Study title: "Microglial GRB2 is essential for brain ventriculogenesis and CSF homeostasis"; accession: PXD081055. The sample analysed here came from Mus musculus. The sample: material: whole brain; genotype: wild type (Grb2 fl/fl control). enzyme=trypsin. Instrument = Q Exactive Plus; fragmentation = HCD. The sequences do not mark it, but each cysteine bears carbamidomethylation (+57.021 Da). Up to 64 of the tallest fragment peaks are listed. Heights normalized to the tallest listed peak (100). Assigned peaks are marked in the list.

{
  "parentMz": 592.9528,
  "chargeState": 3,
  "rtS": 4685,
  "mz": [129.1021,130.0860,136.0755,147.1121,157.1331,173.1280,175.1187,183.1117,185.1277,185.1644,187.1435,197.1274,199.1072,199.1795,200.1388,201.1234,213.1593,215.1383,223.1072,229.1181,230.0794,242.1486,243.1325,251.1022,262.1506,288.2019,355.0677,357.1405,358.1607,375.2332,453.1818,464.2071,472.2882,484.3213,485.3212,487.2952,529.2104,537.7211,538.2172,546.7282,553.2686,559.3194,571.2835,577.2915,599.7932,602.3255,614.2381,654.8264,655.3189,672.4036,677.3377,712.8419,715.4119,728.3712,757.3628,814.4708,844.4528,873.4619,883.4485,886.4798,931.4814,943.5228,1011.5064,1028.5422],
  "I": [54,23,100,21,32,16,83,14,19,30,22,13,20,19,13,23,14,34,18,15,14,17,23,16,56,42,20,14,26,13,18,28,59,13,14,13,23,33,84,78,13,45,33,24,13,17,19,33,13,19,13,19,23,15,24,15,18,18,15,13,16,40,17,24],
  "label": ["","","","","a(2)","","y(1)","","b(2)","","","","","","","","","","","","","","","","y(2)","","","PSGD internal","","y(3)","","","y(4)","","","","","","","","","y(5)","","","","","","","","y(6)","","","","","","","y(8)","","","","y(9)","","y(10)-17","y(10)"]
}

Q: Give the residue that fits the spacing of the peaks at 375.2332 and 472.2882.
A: Gap of 97.0550 observed, consistent with residue mass 97.0528 for proline (P).

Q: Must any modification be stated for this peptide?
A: Negative.

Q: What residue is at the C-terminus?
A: R (arginine).

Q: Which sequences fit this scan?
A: ALSTDCTPSGDLSPLSR
Match probability: 0.99

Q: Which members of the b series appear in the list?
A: b2.